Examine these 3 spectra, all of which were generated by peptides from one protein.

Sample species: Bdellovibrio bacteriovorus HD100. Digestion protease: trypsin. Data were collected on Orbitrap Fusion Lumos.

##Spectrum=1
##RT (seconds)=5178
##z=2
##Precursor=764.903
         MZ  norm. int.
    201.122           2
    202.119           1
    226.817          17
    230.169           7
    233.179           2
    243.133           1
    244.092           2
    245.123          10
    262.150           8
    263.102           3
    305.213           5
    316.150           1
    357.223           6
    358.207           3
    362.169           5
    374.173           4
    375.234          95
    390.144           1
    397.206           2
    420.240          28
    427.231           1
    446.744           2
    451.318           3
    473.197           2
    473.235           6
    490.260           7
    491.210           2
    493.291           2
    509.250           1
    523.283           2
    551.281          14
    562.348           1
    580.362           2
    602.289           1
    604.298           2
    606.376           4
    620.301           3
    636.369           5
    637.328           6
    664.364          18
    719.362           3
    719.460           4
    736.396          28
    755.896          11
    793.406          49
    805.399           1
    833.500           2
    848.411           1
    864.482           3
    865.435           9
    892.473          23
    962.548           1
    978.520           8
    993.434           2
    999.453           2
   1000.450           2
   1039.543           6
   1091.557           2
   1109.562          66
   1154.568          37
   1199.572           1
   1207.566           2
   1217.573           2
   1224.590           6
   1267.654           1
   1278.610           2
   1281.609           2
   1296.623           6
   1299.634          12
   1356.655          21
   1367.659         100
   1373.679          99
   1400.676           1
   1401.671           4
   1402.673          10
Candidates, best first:
1. [TMTpro]-DMLEVFDISR (confident)
Fragment matches:
ion	m/z
internal-IS	201.122
internal-LE	243.133
y2-NH3	245.123
y2	262.150
internal-FD	263.102
intact tag	305.213
internal-DIS	316.150
y3-H2O	357.223
y3-NH3	358.207
internal-VFD	362.169
internal-MLE	374.173
y3	375.234
b1	420.240
y4-NH3	473.235
y4	490.260
internal-EVFD	491.210
a2	523.283
b2	551.281
y5-NH3	620.301
a3	636.369
y5	637.328
b3	664.364
y6	736.396
precursor-H2O++	755.896
b4	793.406
y7-NH3	848.411
a5	864.482
y7	865.435
b5	892.473
y8	978.520
b6	1039.543
y9-H2O	1091.557
y9	1109.562
b7	1154.568
b8	1267.654

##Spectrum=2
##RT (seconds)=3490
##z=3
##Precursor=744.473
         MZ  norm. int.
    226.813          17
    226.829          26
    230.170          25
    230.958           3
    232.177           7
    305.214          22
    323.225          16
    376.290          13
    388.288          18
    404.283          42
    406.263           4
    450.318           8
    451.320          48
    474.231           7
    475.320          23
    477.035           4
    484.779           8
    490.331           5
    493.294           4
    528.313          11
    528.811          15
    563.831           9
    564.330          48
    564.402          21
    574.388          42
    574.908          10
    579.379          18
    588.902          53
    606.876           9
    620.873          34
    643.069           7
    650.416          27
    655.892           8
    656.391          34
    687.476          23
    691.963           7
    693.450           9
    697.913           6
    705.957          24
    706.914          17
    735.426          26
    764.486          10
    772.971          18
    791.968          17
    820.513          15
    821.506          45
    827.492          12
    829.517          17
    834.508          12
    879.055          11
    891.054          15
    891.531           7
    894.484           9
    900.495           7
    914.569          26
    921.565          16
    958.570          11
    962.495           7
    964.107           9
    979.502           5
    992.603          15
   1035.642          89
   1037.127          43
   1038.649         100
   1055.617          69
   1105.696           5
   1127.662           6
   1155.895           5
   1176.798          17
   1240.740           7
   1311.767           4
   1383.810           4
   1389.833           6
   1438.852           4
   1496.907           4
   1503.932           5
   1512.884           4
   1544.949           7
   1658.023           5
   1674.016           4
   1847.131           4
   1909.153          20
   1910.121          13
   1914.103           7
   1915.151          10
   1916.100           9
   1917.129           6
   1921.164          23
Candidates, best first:
1. [TMTpro]-VAVIGK[TMTpro]PHGAELK[TMTpro] (confident)
Fragment matches:
ion	m/z
intact tag	305.214
a1	376.290
b1	404.283
y1	451.320
b2	475.320
y7++	528.313
y2	564.402
b3	574.388
b6++	588.902
b4	687.476
y3	693.450
b8++	705.957
y4	764.486
y9++	772.971
y10-H2O++	820.513
y5	821.506
y10++	829.517
b11++	834.508
y11++	879.055
b12++	891.054
y12++	914.569
y6	958.570
y7	1055.617
b6	1176.798
y9	1544.949
y10	1658.023

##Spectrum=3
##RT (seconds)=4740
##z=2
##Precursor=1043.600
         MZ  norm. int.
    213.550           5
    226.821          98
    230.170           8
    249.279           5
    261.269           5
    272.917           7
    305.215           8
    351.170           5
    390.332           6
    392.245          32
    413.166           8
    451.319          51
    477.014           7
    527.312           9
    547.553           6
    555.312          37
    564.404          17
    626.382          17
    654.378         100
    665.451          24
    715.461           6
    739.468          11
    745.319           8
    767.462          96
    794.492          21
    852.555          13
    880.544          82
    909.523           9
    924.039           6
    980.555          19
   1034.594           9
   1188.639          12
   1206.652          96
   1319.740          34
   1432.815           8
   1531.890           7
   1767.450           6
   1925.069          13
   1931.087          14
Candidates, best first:
1. [TMTpro]-SYVILPEADETLK[TMTpro] (confident)
Fragment matches:
ion	m/z
intact tag	305.215
b1	392.245
internal-PEAD	413.166
y1	451.319
a2	527.312
b2	555.312
y2	564.404
a3	626.382
b3	654.378
y3	665.451
a4	739.468
b4	767.462
y4	794.492
a5	852.555
b5	880.544
y5	909.523
y6	980.555
precursor-H2O++	1034.594
y8-H2O	1188.639
y8	1206.652
y9	1319.740
y10	1432.815
y11	1531.890

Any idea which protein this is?
Glutamate--tRNA ligase (gltX, Q6MKR6).

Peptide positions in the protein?
DMLEVFDISR (304-313), SYVILPEADETLK (392-404), VAVIGKPHGAELK (456-468).

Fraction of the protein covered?
Coverage by residue: 36 of 490 (7%).